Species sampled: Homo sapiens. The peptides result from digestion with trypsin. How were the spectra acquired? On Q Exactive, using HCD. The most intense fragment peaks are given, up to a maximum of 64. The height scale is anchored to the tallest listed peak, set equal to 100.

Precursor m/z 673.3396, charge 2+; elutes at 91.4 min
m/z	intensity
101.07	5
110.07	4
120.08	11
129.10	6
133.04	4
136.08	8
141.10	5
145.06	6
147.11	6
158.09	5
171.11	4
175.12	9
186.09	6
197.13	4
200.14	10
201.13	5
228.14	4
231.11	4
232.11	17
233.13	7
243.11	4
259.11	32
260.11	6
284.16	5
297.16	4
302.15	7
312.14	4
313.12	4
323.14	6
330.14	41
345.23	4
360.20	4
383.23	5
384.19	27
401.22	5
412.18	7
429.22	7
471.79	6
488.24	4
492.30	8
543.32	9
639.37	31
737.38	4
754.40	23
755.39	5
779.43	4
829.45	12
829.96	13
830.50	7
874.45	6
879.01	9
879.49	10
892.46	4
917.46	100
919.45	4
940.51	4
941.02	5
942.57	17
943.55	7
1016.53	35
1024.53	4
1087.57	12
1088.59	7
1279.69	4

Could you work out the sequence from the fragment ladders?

Neutral precursor mass: 1344.665 Da, from m/z 673.3396 at charge 2+.

The y series goes from the C-terminus, and its starting value is water plus a proton (19.018):
y1 175.12: +156.10 = R
y3 345.23: +170.11 = possibly A + V, or G + L/I
y4 492.30: +147.07 = F
y5 639.37: +147.07 = F
y6 754.40: +115.03 = D
y7 917.46: +163.06 = Y
y8 1016.53: +99.07 = V
y9 1087.57: +71.04 = A
End of the y ladder to MH+: 258.10 = a mass that would fit E + E

b series, read from the N-terminus, beginning at a proton (1.007):
b2 145.06: +144.05 = possibly G + S
b3 259.11: +114.05 = N
b4 330.14: +71.03 = A
b5 429.22: +99.08 = V

Partial sequence: [gap 144.05]NAVYDFF[gap 170.11]R.

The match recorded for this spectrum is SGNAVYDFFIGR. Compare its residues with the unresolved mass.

SG accounts for the 144.05 gap (calc. 144.053).
IG accounts for the 170.11 gap (calc. 170.106).
Total: 1344.646 Da calculated, 1344.665 Da from the precursor.

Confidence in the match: 0.99
Peaks accounted for: 917.46 = y7+, 330.14 = b4+, 1016.53 = y8+, 259.11 = b3+, 639.37 = y5+, 754.40 = y6+, 1087.57 = y9+, 120.08 = imm. F, 175.12 = y1+, 136.08 = imm. Y, 492.30 = y4+, 302.15 = a4+, 429.22 = b5+, 412.18 = b5-NH3+, 145.06 = b2+, 186.09 = int NA, 401.22 = a5+, 158.09 = y1-NH3+, 171.11 = int AV, 231.11 = a3+, 737.38 = y6-NH3+, 345.23 = y3+, 313.12 = b4-NH3+, 312.14 = b4-H2O+